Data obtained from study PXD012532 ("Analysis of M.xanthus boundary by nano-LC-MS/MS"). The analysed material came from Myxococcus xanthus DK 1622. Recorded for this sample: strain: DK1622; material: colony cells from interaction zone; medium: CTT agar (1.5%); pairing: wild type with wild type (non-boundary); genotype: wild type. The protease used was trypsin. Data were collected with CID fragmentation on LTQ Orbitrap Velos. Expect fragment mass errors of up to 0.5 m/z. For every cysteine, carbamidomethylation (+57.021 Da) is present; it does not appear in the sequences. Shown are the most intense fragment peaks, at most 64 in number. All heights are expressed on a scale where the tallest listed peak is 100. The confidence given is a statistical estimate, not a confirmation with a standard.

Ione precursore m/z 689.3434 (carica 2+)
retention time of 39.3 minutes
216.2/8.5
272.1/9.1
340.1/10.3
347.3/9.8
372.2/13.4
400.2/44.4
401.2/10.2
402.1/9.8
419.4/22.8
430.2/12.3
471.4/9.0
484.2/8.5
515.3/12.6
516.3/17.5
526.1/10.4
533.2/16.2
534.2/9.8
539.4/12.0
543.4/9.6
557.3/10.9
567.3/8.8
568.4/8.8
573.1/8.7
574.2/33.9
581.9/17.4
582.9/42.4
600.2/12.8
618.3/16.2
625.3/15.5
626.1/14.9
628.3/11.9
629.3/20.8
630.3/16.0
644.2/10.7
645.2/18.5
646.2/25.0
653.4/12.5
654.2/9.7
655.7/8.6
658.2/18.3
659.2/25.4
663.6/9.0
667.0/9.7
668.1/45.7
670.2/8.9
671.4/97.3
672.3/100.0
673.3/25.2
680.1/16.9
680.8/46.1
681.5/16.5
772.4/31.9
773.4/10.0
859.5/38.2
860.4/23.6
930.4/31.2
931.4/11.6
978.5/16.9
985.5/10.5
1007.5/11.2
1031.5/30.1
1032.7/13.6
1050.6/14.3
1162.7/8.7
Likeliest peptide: TNMTASGSLDKPR (99%)
PTMs: none
Mass error: +0.3 ppm
Intensity explained: 33%
Backbone bonds with an ion: 9 of 12
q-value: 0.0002
Protein: Glutaconate CoA-transferase family, subunit B (MXAN_4265, Q1D4I3)
Residues: 114-126
Observed mass: 1376.672 Da
Stretches of unproven order: T1-N2, G7-S8, P12-R13
Peak assignments:
  216.2 b2+
  272.1 y2+
  347.3 b3+
  400.2 y3+
  401.2 y3+ M+1
  430.2 b4-H2O+
  515.3 y4+
  516.3 y10++
  581.9 y11++
  628.3 y5+
  645.2 b7-H2O+
  646.2 b7-NH3+
  772.4 y7+
  773.4 y7+ M+1
  859.5 y8+
  860.4 y8+ M+1
  930.4 y9+
  931.4 y9+ M+1
  978.5 b10+
  1031.5 y10+
  1032.7 y10+ M+1
  1162.7 y11+